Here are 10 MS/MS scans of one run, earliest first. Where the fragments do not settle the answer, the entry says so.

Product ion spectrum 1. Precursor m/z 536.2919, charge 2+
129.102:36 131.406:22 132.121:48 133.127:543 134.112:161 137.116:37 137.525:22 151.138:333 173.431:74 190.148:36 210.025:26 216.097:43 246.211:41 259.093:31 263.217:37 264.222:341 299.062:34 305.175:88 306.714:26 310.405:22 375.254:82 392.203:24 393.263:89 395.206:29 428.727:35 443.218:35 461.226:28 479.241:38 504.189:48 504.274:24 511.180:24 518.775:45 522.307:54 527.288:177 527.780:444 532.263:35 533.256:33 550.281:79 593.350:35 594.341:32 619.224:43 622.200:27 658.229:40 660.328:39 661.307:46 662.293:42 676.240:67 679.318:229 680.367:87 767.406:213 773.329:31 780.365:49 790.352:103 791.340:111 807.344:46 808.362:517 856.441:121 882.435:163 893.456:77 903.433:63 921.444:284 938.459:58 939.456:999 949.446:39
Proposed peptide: K(+4.03)GDSSAEELK(+4.03) - 0.99
Interpreted peaks: 133.13 y1-18, 134.11 y1-17, 151.14 y1, 190.15 b2, 246.21 y2-18, 259.09 int EE, 264.22 y2, 305.18 b3, 375.25 y3-18, 393.26 y3, 461.23 b9^2, 479.24 b5, 522.31 y4, 527.29 p-18^2, 527.78 p-17^2, 532.26 b6-18, 550.28 b6, 661.31 b7-18, 662.29 b7-17, 679.32 b7, 767.41 y7, 780.37 a8, 790.35 b8-18, 791.34 b8-17, 808.36 b8, 882.44 y8, 893.46 a9, 903.43 b9-18, 921.44 b9, 939.46 y9

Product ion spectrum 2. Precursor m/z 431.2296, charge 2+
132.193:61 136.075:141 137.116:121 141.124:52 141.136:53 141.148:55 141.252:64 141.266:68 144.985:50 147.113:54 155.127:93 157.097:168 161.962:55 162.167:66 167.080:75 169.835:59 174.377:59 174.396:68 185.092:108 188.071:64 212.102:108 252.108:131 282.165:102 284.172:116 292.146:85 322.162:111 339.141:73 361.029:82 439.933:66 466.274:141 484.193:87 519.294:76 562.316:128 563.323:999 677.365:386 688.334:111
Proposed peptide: SPNPSTPR(+6.02) - 0.50
Interpreted peaks: 157.10 a2, 167.08 b2-18, 185.09 b2, 212.10 int PN, 282.17 y5^2, 466.27 y4, 563.32 y5, 677.37 y6

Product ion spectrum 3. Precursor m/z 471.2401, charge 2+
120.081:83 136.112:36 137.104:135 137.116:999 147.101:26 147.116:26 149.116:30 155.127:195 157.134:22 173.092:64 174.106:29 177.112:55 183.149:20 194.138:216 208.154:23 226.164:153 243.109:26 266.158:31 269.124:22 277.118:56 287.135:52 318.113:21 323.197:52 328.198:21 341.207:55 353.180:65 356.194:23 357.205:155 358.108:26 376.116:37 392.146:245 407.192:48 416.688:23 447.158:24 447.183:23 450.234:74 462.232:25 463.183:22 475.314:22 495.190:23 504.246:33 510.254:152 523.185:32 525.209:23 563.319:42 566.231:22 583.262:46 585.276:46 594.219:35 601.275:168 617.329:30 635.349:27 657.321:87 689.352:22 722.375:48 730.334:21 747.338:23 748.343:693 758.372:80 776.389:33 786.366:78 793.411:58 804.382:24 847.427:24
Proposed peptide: GK(+8.01)FEDMAK(+8.01) - 0.99
Interpreted peaks: 120.08 immonium F, 137.12 y1-18, 155.13 y1, 177.11 b2-17, 194.14 b2, 208.15 y2-18, 226.16 y2, 318.11 int DMA, 323.20 b3-18, 341.21 b3, 357.21 y3, 358.11 int EDM-18, 376.12 int EDM, 392.15 int FED, 447.16 int EDMA, 462.23 p-18^2, 523.19 int FEDM, 583.26 y5-18, 585.28 b5, 601.28 y5, 730.33 y6-18, 748.34 y6

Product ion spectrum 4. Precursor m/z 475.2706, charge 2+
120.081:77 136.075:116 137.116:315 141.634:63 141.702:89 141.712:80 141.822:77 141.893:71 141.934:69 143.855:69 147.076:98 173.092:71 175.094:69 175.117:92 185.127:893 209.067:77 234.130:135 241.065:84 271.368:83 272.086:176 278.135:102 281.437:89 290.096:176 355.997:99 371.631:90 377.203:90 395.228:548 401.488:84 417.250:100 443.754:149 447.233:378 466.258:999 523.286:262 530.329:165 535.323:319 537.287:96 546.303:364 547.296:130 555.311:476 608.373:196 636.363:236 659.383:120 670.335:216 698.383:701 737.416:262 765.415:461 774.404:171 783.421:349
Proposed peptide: R(+10.01)LDQLER(+10.01) - 0.99
Interpreted peaks: 185.13 y1, 395.23 b3, 466.26 p-18^2, 523.29 b4, 555.31 y4, 608.37 a5, 636.36 b5, 670.34 y5, 737.42 a6, 765.42 b6, 783.42 y6

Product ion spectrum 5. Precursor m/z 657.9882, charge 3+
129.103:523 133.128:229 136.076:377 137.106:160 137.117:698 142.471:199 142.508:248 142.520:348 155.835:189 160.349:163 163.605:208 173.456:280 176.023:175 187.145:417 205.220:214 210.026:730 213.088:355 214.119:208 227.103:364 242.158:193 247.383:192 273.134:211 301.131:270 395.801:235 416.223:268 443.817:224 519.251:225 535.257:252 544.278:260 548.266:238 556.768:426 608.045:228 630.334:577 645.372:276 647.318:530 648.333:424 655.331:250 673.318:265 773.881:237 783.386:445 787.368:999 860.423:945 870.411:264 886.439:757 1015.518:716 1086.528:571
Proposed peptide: VNPHSLPDPEVNEQSSSK(+8.01) - 0.99
Interpreted peaks: 137.12 y1-18, 214.12 b2, 242.16 y2, 416.22 y4, 535.26 b5, 544.28 y5, 548.27 y10-17^2, 556.77 y10^2, 630.33 b6-18, 673.32 y6, 787.37 y7, 860.42 b8, 886.44 y8, 1086.53 b10

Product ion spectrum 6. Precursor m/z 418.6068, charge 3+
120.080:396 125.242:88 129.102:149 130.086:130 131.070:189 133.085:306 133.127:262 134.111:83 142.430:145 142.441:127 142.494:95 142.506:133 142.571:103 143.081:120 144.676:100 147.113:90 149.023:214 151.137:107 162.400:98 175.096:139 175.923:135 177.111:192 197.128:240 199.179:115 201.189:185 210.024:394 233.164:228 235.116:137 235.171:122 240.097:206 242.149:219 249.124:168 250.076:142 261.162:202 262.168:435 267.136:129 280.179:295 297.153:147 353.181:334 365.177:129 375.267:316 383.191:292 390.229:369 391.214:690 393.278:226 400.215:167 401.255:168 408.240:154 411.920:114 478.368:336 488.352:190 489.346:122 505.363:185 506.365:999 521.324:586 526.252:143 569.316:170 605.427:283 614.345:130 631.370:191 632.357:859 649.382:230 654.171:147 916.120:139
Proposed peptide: K(+4.03)LFLVQLQEK(+4.03) - 0.99
Interpreted peaks: 120.08 immonium F, 133.13 y1-18, 134.11 y1-17, 151.14 y1, 242.15 int QL, 261.16 y4^2, 262.17 y2-18, 280.18 y2, 375.27 b3-18, 390.23 y3-18, 391.21 y3-17, 393.28 b3, 408.24 y3, 478.37 a4, 488.35 b4-18, 489.35 b4-17, 506.37 b4, 521.32 y4, 605.43 b5, 631.37 y5-18, 632.36 y5-17, 649.38 y5

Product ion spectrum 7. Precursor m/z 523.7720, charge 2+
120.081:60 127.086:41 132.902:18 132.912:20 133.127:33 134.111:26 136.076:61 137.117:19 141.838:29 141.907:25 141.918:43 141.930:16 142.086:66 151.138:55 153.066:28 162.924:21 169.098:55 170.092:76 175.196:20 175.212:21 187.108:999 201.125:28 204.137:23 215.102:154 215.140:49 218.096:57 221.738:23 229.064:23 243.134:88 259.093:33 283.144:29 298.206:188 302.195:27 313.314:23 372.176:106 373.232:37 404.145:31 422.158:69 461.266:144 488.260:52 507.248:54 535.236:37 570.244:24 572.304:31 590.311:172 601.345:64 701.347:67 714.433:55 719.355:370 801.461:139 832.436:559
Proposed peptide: DVIEEYFK(+4.03) - 0.99
Interpreted peaks: 120.08 immonium F, 133.13 y1-18, 134.11 y1-17, 136.08 immonium Y, 151.14 y1, 187.11 a2, 215.10 b2, 215.14 int IE-28, 243.13 int IE, 259.09 int EE, 298.21 y2, 372.18 int IEE, 404.15 int EEY-18, 422.16 int EEY, 461.27 y3, 535.24 int IEEY, 572.30 y4-18, 590.31 y4, 701.35 y5-18, 719.36 y5, 832.44 y6

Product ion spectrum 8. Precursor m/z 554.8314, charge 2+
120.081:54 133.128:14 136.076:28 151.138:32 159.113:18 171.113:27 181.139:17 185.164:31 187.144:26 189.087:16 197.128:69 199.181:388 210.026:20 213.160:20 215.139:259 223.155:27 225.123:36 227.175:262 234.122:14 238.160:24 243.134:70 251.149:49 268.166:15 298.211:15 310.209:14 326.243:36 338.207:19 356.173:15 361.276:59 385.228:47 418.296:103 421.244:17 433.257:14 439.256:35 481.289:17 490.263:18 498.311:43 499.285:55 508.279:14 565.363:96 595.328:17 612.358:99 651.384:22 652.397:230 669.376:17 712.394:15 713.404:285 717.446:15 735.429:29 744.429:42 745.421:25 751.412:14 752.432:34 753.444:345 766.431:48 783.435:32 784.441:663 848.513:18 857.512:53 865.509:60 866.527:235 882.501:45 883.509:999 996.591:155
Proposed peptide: ELLTSFGPLK(+4.03) - 0.99
Interpreted peaks: 120.08 immonium F, 133.13 y1-18, 151.14 y1, 215.14 a2, 225.12 b2-18, 243.13 b2, 268.17 int GPL, 338.21 b3-18, 361.28 y3, 418.30 y4, 439.26 b4-18, 565.36 y5, 652.40 y6, 735.43 y7-18, 753.44 y7, 848.51 y8-18, 866.53 y8

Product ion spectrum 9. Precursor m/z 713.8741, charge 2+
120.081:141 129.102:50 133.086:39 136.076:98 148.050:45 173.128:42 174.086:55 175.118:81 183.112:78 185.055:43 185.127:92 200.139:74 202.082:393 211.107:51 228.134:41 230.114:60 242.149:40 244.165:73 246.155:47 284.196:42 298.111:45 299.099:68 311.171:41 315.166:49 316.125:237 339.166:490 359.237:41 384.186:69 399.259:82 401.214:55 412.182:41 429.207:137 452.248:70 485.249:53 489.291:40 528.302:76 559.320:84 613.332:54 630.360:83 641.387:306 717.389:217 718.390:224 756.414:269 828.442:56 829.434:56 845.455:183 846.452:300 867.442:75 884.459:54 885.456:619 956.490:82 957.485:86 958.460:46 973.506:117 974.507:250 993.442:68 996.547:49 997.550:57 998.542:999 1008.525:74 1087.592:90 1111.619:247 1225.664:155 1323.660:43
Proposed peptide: NSNILEDLETLR(+10.01) - 0.99
Interpreted peaks: 174.09 a2, 185.06 b2-17, 185.13 y1, 200.14 int NI-28, 202.08 b2, 228.13 int NI, 298.11 b3-18, 299.10 b3-17, 315.17 int SNI, 316.13 b3, 399.26 y3, 401.21 a4, 412.18 b4-17, 429.21 b4, 528.30 y4, 613.33 y10^2, 641.39 y5, 756.41 y6, 867.44 y7-18, 885.46 y7, 998.54 y8, 1111.62 y9, 1225.66 y10

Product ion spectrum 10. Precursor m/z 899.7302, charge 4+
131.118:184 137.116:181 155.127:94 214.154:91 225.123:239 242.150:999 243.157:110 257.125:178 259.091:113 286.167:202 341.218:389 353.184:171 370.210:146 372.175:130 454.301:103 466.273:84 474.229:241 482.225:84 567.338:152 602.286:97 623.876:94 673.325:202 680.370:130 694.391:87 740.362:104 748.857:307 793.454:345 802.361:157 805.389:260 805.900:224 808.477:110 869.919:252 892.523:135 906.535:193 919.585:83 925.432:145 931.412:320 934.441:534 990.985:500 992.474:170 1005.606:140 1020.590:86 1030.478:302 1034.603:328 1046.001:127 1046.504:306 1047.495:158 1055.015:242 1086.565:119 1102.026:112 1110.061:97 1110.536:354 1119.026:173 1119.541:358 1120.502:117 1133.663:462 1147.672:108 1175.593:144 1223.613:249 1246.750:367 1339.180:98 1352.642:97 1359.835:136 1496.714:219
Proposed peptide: IQVLTDK(+8.01)IDVLLQQIEELGSEGK(+8.01)VEEAQGMMK(+8.01) - 0.99
Interpreted peaks: 137.12 y1-18, 155.13 y1, 214.15 a2, 225.12 b2-17, 242.15 b2, 257.13 int QQ, 259.09 int EE, 286.17 y2, 341.22 b3, 370.21 int LQQ, 372.18 int IEE, 454.30 b4, 466.27 int LTDK(+8.01), 474.23 y4, 567.34 b10^2, 602.29 y5, 623.88 b11^2, 673.33 y6, 748.86 y14^2, 802.36 y7, 805.39 y15^2, 808.48 b14^2, 869.92 y16^2, 919.59 b8, 925.43 y17-18^2, 931.41 y8, 934.44 y17^2, 990.99 y18^2, 1030.48 y9, 1034.60 b9, 1046.00 y19-18^2, 1046.50 y19-17^2, 1055.02 y19^2, 1110.54 y20-17^2, 1119.03 y20^2, 1133.66 b10, 1175.59 y21^2, 1223.61 y11, 1246.75 b11, 1339.18 y24^2, 1352.64 y12, 1359.84 b12, 1496.71 y14

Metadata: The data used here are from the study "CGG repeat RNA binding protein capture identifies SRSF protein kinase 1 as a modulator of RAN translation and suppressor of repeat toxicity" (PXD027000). The biological material was derived from Homo sapiens. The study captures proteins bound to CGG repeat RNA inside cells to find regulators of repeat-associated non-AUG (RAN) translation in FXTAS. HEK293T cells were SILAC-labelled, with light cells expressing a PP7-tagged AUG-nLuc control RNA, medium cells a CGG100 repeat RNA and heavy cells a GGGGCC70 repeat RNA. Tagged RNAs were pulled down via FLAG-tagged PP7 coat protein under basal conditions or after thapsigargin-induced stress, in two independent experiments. Recorded for this sample: strain: HEK293T; material: cells; extract: FLAG pull-down of PP7-tagged RNA. The protease here was trypsin. Run on Orbitrap Fusion, fragmented with HCD.